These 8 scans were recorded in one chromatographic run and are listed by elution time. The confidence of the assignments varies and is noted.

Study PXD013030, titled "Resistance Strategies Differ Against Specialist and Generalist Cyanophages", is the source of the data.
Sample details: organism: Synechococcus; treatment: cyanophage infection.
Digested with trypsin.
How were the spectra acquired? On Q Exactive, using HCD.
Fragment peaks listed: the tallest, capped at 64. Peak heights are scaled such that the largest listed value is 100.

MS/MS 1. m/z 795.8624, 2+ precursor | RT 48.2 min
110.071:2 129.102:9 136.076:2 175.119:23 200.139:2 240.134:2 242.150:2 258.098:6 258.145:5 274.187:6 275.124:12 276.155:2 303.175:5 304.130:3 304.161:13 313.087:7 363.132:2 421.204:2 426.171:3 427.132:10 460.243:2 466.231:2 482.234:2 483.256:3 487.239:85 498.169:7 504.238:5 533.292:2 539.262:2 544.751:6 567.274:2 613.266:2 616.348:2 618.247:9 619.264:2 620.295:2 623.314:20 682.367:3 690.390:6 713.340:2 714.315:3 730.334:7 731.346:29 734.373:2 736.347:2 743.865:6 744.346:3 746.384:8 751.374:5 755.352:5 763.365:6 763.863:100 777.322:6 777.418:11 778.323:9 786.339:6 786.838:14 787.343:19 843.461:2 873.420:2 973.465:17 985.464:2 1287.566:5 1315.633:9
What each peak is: no ion series assigned
Peptide: no peptide assigned
Observed mass: 1589.710 Da

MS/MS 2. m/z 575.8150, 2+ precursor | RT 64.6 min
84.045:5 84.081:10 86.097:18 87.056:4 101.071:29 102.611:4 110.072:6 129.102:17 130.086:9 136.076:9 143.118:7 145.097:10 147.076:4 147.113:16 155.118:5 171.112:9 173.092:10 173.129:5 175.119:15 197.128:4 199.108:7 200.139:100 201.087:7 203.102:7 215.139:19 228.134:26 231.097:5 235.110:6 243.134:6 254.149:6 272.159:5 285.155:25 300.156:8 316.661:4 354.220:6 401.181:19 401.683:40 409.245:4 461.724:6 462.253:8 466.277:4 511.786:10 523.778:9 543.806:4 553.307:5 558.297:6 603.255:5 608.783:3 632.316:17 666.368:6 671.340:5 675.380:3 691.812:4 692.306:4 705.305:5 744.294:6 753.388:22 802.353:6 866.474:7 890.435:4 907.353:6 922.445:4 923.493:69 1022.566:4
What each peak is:
200.139 a2
923.493 y8
101.071 a1
228.134 b2
285.155 b3
753.388 y6
86.097 imm L/I
175.119 y1
84.081 imm K-NH3
511.786 y9(2+)
173.092 int. AE-CO
171.112 int. GL
136.076 imm Y
462.253 y8(2+)
143.118 int. GL-CO
866.474 y7
201.087 int. AE
254.149 int. LSA-H2O
84.045 imm E-H2O
272.159 int. LSA
1022.566 y9
466.277 y3
Peptide: (+57.02)-AVGLSAEYKR (confidence 80%)
Observed mass: 1149.615 Da

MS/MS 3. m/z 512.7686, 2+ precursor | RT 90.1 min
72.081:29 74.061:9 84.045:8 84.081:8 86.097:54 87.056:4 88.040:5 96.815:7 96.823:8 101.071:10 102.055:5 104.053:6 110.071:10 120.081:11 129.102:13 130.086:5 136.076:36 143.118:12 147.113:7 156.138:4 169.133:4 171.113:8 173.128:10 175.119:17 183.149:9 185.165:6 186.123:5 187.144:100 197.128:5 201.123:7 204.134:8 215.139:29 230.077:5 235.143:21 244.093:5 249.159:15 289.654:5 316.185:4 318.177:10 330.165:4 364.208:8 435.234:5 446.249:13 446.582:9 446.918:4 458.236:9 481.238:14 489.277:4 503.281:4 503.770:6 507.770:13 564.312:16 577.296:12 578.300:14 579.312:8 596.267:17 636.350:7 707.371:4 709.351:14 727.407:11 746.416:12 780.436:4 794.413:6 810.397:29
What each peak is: no ion series assigned
Peptide: no reliable match
Observed mass: 1023.523 Da

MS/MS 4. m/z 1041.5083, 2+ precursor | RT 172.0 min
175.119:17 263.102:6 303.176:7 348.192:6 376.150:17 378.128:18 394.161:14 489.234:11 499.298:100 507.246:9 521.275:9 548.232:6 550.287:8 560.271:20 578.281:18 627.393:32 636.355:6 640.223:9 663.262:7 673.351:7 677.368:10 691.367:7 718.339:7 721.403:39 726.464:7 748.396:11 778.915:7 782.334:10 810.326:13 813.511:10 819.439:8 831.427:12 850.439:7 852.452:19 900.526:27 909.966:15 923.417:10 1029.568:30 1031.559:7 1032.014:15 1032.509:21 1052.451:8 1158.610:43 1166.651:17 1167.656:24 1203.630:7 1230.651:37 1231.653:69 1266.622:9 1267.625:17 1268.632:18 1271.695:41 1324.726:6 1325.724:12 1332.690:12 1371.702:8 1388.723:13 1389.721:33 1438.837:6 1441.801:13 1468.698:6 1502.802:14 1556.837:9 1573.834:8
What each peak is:
499.298 y4
1158.610 y10
1271.695 y11
721.403 y13(2+)
627.393 y5
1029.568 y9
900.526 y8
1032.509 precursor-NH3(2+)
852.452 y15(2+)
378.128 b3
175.119 y1
1032.014 precursor-H2O(2+)
909.966 y16(2+)
810.326 b7
1441.801 y13
782.334 a7
923.417 b8
640.223 b5
1556.837 y14
1052.451 b9
303.176 y2
778.915 y14(2+)
726.464 y6
636.355 y11(2+)
263.102 b2
Peptide: FDDFDGLLEESSVKPVQR picked at isotope +1 (confidence 99%)
Calculated mass: 2080.0113 Da | Explained intensity: 50% | Observed mass: 2081.002 Da (M+1 peak)

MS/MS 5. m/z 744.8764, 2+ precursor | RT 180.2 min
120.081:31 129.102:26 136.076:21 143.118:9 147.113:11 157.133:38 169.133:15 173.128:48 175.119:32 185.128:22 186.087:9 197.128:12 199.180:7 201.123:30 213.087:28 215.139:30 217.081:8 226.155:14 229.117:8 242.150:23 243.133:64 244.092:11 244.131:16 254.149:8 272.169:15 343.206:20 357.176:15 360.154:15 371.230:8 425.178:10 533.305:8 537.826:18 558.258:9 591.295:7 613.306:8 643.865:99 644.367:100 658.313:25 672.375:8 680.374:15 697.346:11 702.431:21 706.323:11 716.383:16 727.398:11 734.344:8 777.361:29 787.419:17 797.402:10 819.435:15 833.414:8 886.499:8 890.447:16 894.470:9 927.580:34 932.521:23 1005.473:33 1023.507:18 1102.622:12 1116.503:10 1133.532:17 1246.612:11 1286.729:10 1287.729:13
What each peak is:
243.133 b2
1005.473 y9
215.139 a2
777.361 y7
129.102 y1-H2O
1133.532 y10
890.447 y8
147.113 y1
706.323 y6
1246.612 y11
1116.503 y10-NH3
558.258 y10-H2O(2+)
591.295 y5
Peptide: LEIQDIADDIS(+27.99)TK (confidence 55%); else LEIQDIADDIST(+27.99)K (confidence 35%)
These differ only in where the modification sits.
Observed mass: 1487.738 Da

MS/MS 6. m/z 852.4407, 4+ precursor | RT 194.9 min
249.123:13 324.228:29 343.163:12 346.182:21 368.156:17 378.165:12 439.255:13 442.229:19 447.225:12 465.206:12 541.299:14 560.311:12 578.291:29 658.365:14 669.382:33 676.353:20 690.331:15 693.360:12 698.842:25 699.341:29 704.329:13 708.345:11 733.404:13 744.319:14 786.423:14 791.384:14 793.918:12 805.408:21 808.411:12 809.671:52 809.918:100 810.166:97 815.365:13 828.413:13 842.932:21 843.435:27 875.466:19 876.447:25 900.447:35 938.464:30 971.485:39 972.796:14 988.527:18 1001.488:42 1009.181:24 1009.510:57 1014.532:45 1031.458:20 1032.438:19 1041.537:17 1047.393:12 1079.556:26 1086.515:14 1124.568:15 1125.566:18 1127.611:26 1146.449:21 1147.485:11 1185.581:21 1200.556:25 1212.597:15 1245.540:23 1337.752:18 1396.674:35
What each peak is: no ion series assigned
Peptide: no confident match
Observed mass: 3405.734 Da

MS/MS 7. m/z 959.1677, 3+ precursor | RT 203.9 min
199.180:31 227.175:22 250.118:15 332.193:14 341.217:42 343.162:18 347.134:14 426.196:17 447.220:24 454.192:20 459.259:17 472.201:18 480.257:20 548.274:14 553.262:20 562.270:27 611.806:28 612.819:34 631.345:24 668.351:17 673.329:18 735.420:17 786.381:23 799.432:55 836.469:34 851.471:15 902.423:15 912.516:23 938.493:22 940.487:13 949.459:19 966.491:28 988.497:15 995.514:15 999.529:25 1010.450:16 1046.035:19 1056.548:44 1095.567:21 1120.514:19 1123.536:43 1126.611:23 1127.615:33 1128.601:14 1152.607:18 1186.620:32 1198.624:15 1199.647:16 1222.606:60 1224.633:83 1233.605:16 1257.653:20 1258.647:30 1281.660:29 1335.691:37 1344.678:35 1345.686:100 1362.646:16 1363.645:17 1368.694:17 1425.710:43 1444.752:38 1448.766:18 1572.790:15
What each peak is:
1224.633 y12
1222.606 b12
1056.548 y10
1425.710 y15
1123.536 b11
1335.691 b13
836.469 y8
612.819 y12(2+)
1281.660 y13
611.806 b12(2+)
562.270 b11(2+)
999.529 y9
480.257 y4
553.262 b11-H2O(2+)
1448.766 b14
735.420 y7
668.351 b13(2+)
1368.694 y14
1010.450 b10
1198.624 y24-H2O(2+)
Peptide: SVDASGHIENIVILGSGPAGYTAAIYAAR picked at isotope +2 (confidence 90%)
Calculated mass: 2872.4719 Da | Explained intensity: 38% | Observed mass: 2874.481 Da (M+2 peak)

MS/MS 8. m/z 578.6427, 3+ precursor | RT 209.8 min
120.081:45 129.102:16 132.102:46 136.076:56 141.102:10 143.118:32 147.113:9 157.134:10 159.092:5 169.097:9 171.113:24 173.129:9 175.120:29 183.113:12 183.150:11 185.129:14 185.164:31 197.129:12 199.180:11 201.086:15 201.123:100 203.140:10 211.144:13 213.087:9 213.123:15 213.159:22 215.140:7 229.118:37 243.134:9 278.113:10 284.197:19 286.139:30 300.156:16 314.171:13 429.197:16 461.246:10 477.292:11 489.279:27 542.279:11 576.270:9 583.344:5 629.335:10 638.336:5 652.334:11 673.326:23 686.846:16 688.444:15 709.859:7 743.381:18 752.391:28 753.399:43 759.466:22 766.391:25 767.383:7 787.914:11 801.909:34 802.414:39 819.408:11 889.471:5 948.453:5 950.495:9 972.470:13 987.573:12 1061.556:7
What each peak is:
201.123 a2
132.102 y1
753.399 y13(2+)
802.414 b14(2+) 13C
229.118 b2
801.909 b14(2+)
766.391 b13(2+)
300.156 b3
429.197 b4
185.129 y2-H2O
314.171 int. LAE
652.334 b11(2+)
542.279 b5
461.246 b8(2+)
203.140 y2
950.495 y8
709.859 b12(2+)
1061.556 y9-H2O
Peptide: DLAELIEHRPES(+27.99)LAL (confidence 90%)
Calculated mass: 1732.8996 Da | Explained intensity: 38% | Observed mass: 1732.906 Da